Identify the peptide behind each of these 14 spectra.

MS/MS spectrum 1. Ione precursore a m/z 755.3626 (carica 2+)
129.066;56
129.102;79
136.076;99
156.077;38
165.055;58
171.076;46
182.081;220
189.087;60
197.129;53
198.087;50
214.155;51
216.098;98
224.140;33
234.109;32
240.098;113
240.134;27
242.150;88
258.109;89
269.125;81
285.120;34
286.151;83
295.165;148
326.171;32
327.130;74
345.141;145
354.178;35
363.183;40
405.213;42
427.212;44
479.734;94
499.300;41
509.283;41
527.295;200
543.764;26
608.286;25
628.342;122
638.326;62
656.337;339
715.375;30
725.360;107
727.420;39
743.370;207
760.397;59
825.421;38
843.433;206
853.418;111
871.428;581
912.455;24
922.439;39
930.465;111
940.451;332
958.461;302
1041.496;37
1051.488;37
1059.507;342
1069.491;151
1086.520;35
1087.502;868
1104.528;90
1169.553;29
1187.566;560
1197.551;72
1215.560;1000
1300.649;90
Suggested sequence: ERLQESQSEQIY (very high)
Fragment annotation:
m/z 136.076: Imm-Y
m/z 182.081: y1
m/z 198.087: int SQ-H2O
m/z 214.155: int LQ-CO
m/z 216.098: int SQ
m/z 240.098: int QE-H2O
m/z 242.150: int LQ
m/z 258.109: int QE
m/z 269.125: b2-NH3
m/z 286.151: b2
m/z 295.165: y2
m/z 327.130: int QES-H2O
m/z 345.141: int QES
m/z 363.183: b6-H2O 2+
m/z 405.213: y3-H2O
m/z 427.212: b7-H2O 2+
m/z 479.734: b8 2+
m/z 499.300: a4
m/z 509.283: b4-H2O
m/z 527.295: b4
m/z 608.286: b10 2+
m/z 628.342: a5
m/z 638.326: b5-H2O
m/z 656.337: b5
m/z 715.375: a6
m/z 725.360: b6-H2O
m/z 743.370: b6
m/z 843.433: a7
m/z 853.418: b7-H2O
m/z 871.428: b7
m/z 930.465: a8
m/z 940.451: b8-H2O
m/z 958.461: b8
m/z 1059.507: a9
m/z 1069.491: b9-H2O
m/z 1087.502: b9
m/z 1187.566: a10
m/z 1197.551: b10-H2O
m/z 1215.560: b10

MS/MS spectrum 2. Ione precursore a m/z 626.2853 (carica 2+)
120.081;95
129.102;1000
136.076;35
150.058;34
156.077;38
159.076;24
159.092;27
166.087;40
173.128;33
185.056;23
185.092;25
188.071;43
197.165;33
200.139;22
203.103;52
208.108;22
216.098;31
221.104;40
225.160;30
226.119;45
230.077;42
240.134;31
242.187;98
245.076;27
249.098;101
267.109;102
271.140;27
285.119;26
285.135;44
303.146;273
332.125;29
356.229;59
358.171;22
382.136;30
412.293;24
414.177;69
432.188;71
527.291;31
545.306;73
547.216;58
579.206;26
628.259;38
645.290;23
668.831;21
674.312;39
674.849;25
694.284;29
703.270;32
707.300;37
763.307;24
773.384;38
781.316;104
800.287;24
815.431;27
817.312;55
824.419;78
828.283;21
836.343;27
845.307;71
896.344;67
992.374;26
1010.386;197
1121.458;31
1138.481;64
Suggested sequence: LKNDSFDEHF (very high)
Fragment annotation:
m/z 120.081: Imm-F
m/z 166.087: y1
m/z 225.160: b2-NH3
m/z 242.187: b2
m/z 285.135: y2-H2O
m/z 303.146: y2
m/z 356.229: b3
m/z 358.171: int KND
m/z 382.136: int DEH
m/z 414.177: y3-H2O
m/z 432.188: y3
m/z 547.216: y4
m/z 694.284: y5
m/z 763.307: y6-H2O
m/z 781.316: y6
m/z 896.344: y7
m/z 992.374: y8-H2O
m/z 1010.386: y8
m/z 1121.458: y9-NH3
m/z 1138.481: y9

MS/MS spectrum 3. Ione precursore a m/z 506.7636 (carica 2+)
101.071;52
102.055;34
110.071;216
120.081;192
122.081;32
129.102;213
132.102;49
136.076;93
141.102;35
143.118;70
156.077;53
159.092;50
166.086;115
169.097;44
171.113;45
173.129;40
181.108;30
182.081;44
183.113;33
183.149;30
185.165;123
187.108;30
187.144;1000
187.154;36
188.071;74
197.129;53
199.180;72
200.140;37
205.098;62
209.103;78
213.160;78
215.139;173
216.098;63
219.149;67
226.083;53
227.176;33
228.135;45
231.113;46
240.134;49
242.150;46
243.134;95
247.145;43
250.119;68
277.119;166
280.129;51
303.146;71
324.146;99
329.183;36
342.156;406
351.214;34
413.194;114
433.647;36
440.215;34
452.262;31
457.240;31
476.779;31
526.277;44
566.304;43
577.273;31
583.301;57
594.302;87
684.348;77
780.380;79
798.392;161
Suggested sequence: TLNTGLAHW (very high)
Fragment annotation:
m/z 110.071: Imm-H
m/z 143.118: int GL-CO
m/z 159.092: Imm-W
m/z 171.113: int GL
m/z 181.108: int AH-CO
m/z 187.144: a2
m/z 197.129: b2-H2O
m/z 200.140: int LN-CO
m/z 205.098: y1
m/z 209.103: int AH
m/z 215.139: b2
m/z 216.098: int NT
m/z 228.135: int LN
m/z 242.150: int GLA
m/z 324.146: y2-H2O
m/z 329.183: b3
m/z 342.156: y2
m/z 413.194: y3
m/z 526.277: y4
m/z 583.301: y5
m/z 684.348: y6
m/z 780.380: y7-H2O
m/z 798.392: y7

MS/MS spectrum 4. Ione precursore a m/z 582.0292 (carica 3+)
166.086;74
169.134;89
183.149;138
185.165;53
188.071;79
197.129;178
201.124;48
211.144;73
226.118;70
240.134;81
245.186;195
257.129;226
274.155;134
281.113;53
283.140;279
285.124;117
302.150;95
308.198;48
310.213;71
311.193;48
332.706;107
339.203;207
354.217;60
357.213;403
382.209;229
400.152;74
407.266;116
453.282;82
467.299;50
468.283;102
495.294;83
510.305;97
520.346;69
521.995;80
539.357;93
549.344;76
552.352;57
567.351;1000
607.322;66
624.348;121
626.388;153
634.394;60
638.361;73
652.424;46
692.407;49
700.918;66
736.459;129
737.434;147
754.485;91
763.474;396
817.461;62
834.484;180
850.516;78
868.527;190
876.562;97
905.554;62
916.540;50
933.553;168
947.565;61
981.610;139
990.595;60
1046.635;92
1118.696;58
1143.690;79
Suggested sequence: KEVPLPVINKPGQVLL (very high)
Fragment annotation:
m/z 169.134: int VP-CO
m/z 183.149: int PL-CO
m/z 197.129: int VP
m/z 211.144: int PL
m/z 240.134: b2-H2O
m/z 245.186: y2
m/z 283.140: int PGQ
m/z 308.198: int PLP
m/z 310.213: int VPL
m/z 332.706: b6 2+
m/z 339.203: b3-H2O
m/z 357.213: b3
m/z 382.209: int PGQV
m/z 407.266: int VPLP
m/z 453.282: int INKP
m/z 495.294: int PGQVL
m/z 520.346: int PLPVI
m/z 539.357: a5
m/z 549.344: b5-H2O
m/z 552.352: int PVINK
m/z 567.351: b5
m/z 626.388: y6
m/z 634.394: int PLPVIN
m/z 692.407: b13-NH3 2+
m/z 700.918: b13 2+
m/z 754.485: y7
m/z 763.474: b7
m/z 868.527: y8
m/z 876.562: b8
m/z 981.610: y9
m/z 990.595: b9
m/z 1118.696: b10

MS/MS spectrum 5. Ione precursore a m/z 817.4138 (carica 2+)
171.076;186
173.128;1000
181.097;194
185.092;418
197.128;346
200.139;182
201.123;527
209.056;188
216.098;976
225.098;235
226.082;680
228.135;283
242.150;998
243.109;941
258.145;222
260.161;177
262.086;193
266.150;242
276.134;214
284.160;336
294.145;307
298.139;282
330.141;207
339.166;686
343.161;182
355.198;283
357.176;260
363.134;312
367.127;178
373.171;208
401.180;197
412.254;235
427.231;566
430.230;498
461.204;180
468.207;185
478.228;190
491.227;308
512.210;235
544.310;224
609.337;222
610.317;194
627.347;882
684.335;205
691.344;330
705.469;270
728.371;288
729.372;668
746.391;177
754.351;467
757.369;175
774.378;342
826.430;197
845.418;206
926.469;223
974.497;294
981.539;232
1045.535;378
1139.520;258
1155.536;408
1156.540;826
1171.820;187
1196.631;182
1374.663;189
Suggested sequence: TVKTNM(ox)PSVASQNQL (high)
Fragment annotation:
m/z 173.128: a2
m/z 201.123: b2
m/z 242.150: y2-H2O
m/z 260.161: y2
m/z 357.176: y3-NH3
m/z 412.254: b4-H2O
m/z 544.310: b5
m/z 627.347: b6-CH4SO
m/z 691.344: b6
m/z 974.497: b9
m/z 981.539: b10-CH4SO
m/z 1045.535: b10
m/z 1196.631: b12-CH4SO
m/z 1374.663: b13

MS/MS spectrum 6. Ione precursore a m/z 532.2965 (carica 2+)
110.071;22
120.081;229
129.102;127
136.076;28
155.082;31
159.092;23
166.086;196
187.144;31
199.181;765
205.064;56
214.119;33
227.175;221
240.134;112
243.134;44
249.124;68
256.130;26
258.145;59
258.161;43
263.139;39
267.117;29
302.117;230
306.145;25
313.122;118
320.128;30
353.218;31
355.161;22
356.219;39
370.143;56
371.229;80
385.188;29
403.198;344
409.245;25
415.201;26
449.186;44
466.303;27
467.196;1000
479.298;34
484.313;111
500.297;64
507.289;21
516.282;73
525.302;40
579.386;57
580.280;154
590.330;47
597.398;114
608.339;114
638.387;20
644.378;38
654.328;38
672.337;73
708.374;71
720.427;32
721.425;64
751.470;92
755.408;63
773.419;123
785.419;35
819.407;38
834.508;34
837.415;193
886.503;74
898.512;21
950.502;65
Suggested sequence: LLEKLPGM(ox)F (very high)
Fragment annotation:
m/z 120.081: Imm-F
m/z 155.082: int PG
m/z 166.086: y1
m/z 199.181: a2
m/z 205.064: int GM(ox)
m/z 227.175: b2
m/z 240.134: int EK-H2O
m/z 243.134: int LE
m/z 249.124: y2-CH4SO
m/z 258.145: int EK
m/z 302.117: int PGM(ox)
m/z 306.145: y3-CH4SO
m/z 313.122: y2
m/z 353.218: int LEK-H2O
m/z 356.219: b3
m/z 370.143: y3
m/z 371.229: int LEK
m/z 403.198: y4-CH4SO
m/z 415.201: int LPGM(ox)
m/z 449.186: y4-H2O
m/z 466.303: b4-H2O
m/z 467.196: y4
m/z 484.313: b4
m/z 500.297: p-CH4SO 2+
m/z 516.282: y5-CH4SO
m/z 579.386: b5-H2O
m/z 580.280: y5
m/z 597.398: b5
m/z 644.378: y6-CH4SO
m/z 708.374: y6
m/z 751.470: b7
m/z 773.419: y7-CH4SO
m/z 819.407: y7-H2O
m/z 834.508: b8-CH4SO
m/z 837.415: y7
m/z 886.503: y8-CH4SO
m/z 898.512: b8
m/z 950.502: y8

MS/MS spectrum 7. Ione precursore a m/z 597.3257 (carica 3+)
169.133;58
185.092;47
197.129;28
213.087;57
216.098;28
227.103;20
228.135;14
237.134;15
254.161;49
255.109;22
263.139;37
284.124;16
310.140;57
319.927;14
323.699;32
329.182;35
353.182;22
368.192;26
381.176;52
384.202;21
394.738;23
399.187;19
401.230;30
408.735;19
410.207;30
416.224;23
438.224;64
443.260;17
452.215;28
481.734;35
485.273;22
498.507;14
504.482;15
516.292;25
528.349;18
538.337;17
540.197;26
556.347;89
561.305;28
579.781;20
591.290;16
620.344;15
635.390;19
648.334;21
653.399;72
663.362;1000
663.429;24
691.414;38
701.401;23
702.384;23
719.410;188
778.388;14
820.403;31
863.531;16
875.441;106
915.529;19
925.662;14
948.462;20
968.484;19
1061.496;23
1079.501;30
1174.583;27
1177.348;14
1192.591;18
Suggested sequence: VKTNIYPVPDPRFPF (very high)
Fragment annotation:
m/z 169.133: int PV-CO
m/z 185.092: int PD-CO
m/z 197.129: int PV
m/z 213.087: int PD
m/z 216.098: int TN
m/z 228.135: int NI
m/z 254.161: int PR
m/z 263.139: y2
m/z 310.140: int PDP
m/z 329.182: int TNI
m/z 401.230: int PRF
m/z 408.735: b7 2+
m/z 410.207: y3
m/z 438.224: y7 2+
m/z 443.260: b4
m/z 528.349: a5
m/z 538.337: b5-H2O
m/z 556.347: b5
m/z 663.362: y5
m/z 691.414: a6
m/z 701.401: b6-H2O
m/z 702.384: b6-NH3
m/z 719.410: b6
m/z 778.388: y6
m/z 875.441: y7
m/z 915.529: b8

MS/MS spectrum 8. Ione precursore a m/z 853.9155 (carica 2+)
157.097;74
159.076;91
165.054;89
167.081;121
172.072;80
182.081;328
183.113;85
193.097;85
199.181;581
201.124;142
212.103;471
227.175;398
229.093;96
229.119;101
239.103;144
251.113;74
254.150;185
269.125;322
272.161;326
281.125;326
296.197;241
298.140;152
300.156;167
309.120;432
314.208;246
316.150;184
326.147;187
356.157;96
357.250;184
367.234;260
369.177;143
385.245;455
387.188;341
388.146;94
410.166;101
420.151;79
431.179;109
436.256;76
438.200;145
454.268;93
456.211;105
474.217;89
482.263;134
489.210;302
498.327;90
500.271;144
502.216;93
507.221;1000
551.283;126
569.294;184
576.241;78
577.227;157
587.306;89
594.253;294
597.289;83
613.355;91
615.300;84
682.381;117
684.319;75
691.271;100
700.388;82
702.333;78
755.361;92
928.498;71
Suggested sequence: ILSALDSLDANSPNGGY (very high)
Fragment annotation:
m/z 159.076: int SA
m/z 172.072: int NG
m/z 182.081: y1
m/z 183.113: int LS-H2O
m/z 199.181: a2
m/z 201.124: int LS
m/z 212.103: int PN
m/z 227.175: b2
m/z 229.093: int NGG
m/z 229.119: int LD
m/z 239.103: y2
m/z 254.150: int LSA-H2O
m/z 269.125: int PNG
m/z 272.161: int LSA
m/z 296.197: b3-H2O
m/z 298.140: int LDS-H2O
m/z 300.156: int ALD
m/z 314.208: b3
m/z 316.150: int LDS
m/z 326.147: int PNGG
m/z 356.157: int SPNG
m/z 357.250: a4
m/z 367.234: b4-H2O
m/z 385.245: b4
m/z 387.188: int SALD
m/z 388.146: int DANS
m/z 410.166: y4
m/z 431.179: int DSLD
m/z 498.327: b5
m/z 507.221: y5
m/z 576.241: y6-H2O
m/z 577.227: y6-NH3
m/z 594.253: y6
m/z 613.355: b6
m/z 682.381: b7-H2O
m/z 691.271: y7-NH3
m/z 700.388: b7
m/z 928.498: b9

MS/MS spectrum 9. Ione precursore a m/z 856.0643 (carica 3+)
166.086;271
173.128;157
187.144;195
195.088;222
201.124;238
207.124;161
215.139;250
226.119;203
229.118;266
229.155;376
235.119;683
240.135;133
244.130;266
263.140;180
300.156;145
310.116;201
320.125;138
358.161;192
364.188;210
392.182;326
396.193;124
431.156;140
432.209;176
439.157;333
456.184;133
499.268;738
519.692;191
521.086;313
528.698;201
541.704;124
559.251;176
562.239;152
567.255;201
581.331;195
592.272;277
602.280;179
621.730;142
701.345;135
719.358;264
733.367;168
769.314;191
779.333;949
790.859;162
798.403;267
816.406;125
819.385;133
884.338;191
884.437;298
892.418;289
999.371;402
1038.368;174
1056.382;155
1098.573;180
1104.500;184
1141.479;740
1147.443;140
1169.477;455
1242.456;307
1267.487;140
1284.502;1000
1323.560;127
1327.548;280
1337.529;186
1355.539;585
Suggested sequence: HGDEKSDDDGIDAITISTDKSTVF (very high)
Fragment annotation:
m/z 166.086: y1
m/z 195.088: b2
m/z 300.156: int IDA
m/z 310.116: b3
m/z 432.209: int STDK
m/z 439.157: b4
m/z 499.268: y9 2+
m/z 519.692: b10-H2O 2+
m/z 528.698: b10 2+
m/z 567.255: b5
m/z 581.331: y5
m/z 769.314: b7
m/z 884.338: b8
m/z 884.437: y8
m/z 999.371: b9
m/z 1038.368: b10-H2O
m/z 1056.382: b10
m/z 1098.573: y10
m/z 1141.479: a11
m/z 1169.477: b11
m/z 1267.487: b12-NH3
m/z 1284.502: b12
m/z 1327.548: a13
m/z 1337.529: b13-H2O
m/z 1355.539: b13

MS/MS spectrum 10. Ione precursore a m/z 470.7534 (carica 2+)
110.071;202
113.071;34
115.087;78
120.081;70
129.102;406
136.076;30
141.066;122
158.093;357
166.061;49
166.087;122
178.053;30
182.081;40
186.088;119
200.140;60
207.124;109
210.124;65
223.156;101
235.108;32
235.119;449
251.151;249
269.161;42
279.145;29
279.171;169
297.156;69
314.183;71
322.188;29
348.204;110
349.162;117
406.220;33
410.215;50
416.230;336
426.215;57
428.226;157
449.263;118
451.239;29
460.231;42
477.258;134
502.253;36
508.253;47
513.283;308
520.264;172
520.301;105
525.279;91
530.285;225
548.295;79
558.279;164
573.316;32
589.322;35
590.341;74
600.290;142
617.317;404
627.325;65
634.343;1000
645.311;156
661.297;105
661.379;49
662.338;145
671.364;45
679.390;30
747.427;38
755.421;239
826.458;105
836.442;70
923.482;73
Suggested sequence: NAKNPHLF (very high)
Fragment annotation:
m/z 110.071: Imm-H
m/z 120.081: Imm-F
m/z 158.093: a2
m/z 166.087: y1
m/z 186.088: b2
m/z 279.171: y2
m/z 297.156: b3-NH3
m/z 314.183: b3
m/z 348.204: int PHL
m/z 349.162: int NPH
m/z 410.215: b4-H2O
m/z 416.230: y3
m/z 428.226: b4
m/z 477.258: int KNPH
m/z 508.253: b5-NH3
m/z 513.283: y4
m/z 525.279: b5
m/z 627.325: y5
m/z 634.343: a6
m/z 645.311: b6-NH3
m/z 662.338: b6
m/z 755.421: y6
m/z 826.458: y7

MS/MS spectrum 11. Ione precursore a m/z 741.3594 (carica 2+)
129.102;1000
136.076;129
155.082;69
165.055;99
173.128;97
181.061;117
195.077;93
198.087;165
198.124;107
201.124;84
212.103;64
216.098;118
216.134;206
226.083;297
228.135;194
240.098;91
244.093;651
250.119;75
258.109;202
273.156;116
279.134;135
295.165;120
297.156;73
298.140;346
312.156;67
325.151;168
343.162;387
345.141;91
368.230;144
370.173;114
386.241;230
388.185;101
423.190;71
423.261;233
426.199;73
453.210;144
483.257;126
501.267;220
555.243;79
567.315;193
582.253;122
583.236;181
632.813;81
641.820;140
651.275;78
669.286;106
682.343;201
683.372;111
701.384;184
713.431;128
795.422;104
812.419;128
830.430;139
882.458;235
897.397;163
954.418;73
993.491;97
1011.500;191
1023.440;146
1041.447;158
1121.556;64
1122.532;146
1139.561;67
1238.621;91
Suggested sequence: QDVQESIDGSKLY (very high)
Fragment annotation:
m/z 136.076: Imm-Y
m/z 173.128: int SI-CO
m/z 198.124: int SK-H2O
m/z 201.124: int SI
m/z 216.098: a2
m/z 216.134: int SK
m/z 226.083: b2-H2O
m/z 228.135: int VQ
m/z 240.098: int QE-H2O
m/z 244.093: b2
m/z 258.109: int QE
m/z 273.156: int GSK
m/z 295.165: y2
m/z 325.151: b3-H2O
m/z 343.162: b3
m/z 345.141: int QES
m/z 386.241: int GSKL
m/z 388.185: int DGSK
m/z 423.261: y3
m/z 453.210: b4-H2O
m/z 567.315: y5
m/z 582.253: b5-H2O
m/z 583.236: b5-NH3
m/z 641.820: b12-H2O 2+
m/z 669.286: b6-H2O
m/z 682.343: y6
m/z 795.422: y7
m/z 882.458: y8
m/z 897.397: b8-H2O
m/z 954.418: b9-H2O
m/z 993.491: y9-H2O
m/z 1011.500: y9
m/z 1041.447: b10-H2O
m/z 1121.556: y10-H2O
m/z 1122.532: y10-NH3
m/z 1139.561: y10
m/z 1238.621: y11

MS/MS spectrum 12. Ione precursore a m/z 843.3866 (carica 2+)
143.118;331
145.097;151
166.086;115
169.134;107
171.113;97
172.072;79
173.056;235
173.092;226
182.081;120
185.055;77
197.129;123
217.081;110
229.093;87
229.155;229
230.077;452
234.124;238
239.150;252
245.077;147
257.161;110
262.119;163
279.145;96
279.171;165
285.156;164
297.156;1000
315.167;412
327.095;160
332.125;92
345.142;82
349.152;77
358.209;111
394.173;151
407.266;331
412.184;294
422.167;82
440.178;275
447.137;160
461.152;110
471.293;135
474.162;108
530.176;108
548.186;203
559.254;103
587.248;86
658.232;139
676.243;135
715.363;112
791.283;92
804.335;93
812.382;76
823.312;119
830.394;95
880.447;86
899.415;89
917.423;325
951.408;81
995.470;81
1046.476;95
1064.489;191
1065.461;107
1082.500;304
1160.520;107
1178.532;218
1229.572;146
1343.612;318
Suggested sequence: GDGINFSDEDTQKLF (very high)
Fragment annotation:
m/z 166.086: y1
m/z 173.056: b2
m/z 230.077: b3
m/z 279.171: y2
m/z 285.156: int GIN
m/z 345.142: int DTQ
m/z 349.152: int NFS
m/z 358.209: int TQK
m/z 407.266: y3
m/z 440.178: b5-NH3
m/z 447.137: int SDED
m/z 461.152: int DEDT
m/z 471.293: int TQKL
m/z 587.248: b6-NH3
m/z 880.447: y7
m/z 995.470: y8
m/z 1064.489: y9-H2O
m/z 1082.500: y9
m/z 1229.572: y10
m/z 1343.612: y11

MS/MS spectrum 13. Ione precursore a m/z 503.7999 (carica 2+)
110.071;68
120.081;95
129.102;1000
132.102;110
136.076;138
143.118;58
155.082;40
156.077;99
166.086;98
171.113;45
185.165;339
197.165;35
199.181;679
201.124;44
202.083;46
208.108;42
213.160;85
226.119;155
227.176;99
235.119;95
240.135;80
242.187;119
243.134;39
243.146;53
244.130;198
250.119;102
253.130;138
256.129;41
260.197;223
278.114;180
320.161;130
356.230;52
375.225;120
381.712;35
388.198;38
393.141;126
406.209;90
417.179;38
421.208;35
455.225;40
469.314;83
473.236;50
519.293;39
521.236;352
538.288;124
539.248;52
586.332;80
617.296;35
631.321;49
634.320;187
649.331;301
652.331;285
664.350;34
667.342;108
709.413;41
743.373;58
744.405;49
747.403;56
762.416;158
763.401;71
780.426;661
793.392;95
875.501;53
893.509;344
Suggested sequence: LLKNYDKL (very high)
Fragment annotation:
m/z 132.102: y1
m/z 136.076: Imm-Y
m/z 199.181: a2
m/z 227.176: b2
m/z 242.187: y2-H2O
m/z 260.197: y2
m/z 356.230: int LKN
m/z 375.225: y3
m/z 381.712: y6-H2O 2+
m/z 393.141: int NYD
m/z 406.209: int KNY
m/z 469.314: b4
m/z 519.293: int LKNY
m/z 521.236: int KNYD
m/z 538.288: y4
m/z 634.320: y5-H2O
m/z 652.331: y5
m/z 747.403: b6
m/z 762.416: y6-H2O
m/z 763.401: y6-NH3
m/z 780.426: y6
m/z 875.501: b7
m/z 893.509: y7

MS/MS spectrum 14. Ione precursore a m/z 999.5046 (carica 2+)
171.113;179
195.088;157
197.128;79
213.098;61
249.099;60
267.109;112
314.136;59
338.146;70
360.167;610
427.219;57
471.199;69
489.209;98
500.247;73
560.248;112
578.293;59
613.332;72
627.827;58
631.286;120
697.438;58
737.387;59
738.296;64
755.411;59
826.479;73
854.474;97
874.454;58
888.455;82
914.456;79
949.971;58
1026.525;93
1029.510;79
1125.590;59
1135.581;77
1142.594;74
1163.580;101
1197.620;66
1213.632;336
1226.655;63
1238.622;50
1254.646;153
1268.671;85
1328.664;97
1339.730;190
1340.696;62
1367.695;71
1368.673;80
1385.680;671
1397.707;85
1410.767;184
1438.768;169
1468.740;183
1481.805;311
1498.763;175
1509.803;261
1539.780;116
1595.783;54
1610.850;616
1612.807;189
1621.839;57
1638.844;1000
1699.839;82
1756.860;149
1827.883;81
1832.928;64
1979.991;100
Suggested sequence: VAAGSNIGDALREIAAEHGF (very high)
Fragment annotation:
m/z 171.113: b2
m/z 195.088: int HG
m/z 249.099: int EH-H2O
m/z 267.109: int EH
m/z 338.146: int AEH
m/z 360.167: y3
m/z 471.199: y4-H2O
m/z 489.209: y4
m/z 500.247: b6
m/z 560.248: y5
m/z 613.332: b7
m/z 627.827: b13 2+
m/z 631.286: y6
m/z 755.411: b16 2+
m/z 888.455: b18 2+
m/z 914.456: y18 2+
m/z 949.971: y19 2+
m/z 1029.510: y9
m/z 1142.594: y10
m/z 1213.632: y11
m/z 1226.655: a13
m/z 1254.646: b13
m/z 1328.664: y12
m/z 1385.680: y13
m/z 1410.767: a15
m/z 1438.768: b15
m/z 1481.805: a16
m/z 1498.763: y14
m/z 1509.803: b16
m/z 1595.783: y15-NH3
m/z 1610.850: a17
m/z 1612.807: y15
m/z 1638.844: b17
m/z 1699.839: y16
m/z 1756.860: y17
m/z 1827.883: y18
m/z 1832.928: b19

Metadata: The biological source of the sample is Caenorhabditis elegans. Enzyme used for proteolysis: chymotrypsin.